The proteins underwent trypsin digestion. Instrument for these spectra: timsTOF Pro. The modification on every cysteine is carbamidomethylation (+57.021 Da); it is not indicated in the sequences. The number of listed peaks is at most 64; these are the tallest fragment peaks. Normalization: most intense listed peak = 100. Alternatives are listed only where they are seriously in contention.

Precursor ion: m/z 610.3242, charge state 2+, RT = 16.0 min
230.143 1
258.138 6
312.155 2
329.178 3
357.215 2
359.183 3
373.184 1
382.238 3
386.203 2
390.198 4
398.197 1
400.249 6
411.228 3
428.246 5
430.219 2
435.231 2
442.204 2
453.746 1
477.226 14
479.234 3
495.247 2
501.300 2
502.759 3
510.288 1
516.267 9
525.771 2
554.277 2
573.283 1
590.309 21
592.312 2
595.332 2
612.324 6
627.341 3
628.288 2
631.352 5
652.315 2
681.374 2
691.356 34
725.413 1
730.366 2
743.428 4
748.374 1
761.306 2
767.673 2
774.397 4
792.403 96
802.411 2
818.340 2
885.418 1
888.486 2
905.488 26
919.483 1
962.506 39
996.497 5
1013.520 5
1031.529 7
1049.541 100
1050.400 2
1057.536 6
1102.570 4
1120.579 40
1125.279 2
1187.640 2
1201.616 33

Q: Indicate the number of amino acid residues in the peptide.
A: 12 residues in total.

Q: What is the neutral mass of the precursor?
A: 1218.634 Da [(m/z − 1.00728) × 2].

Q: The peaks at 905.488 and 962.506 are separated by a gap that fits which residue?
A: Taking the difference yields 57.018, in agreement with glycine (G), residue mass 57.021.

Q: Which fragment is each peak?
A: {"internal ASGL": 329.178, "y3": 390.198, "a5": 400.249, "b5": 428.246, "y4": 477.226, "y10-18^2": 516.267, "y5-17": 573.283, "y5": 590.309, "b7-18": 612.324, "y6": 691.356, "b8-18": 725.413, "b8": 743.428, "y7-18": 774.397, "y7": 792.403, "y8": 905.488, "y9": 962.506, "y10-18": 1031.529, "y10": 1049.541, "y11-18": 1102.570, "y11": 1120.579}

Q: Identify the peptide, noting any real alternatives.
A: VASGLTTLSNEK (confident)

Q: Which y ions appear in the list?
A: y3, y4, y5, y6, y7, y8, y9, y10 and y11.

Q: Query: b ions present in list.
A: b5 and b8.

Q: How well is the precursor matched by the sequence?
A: The calculated m/z is 610.3301, so the error is -9.6 ppm.

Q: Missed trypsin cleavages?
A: It has none.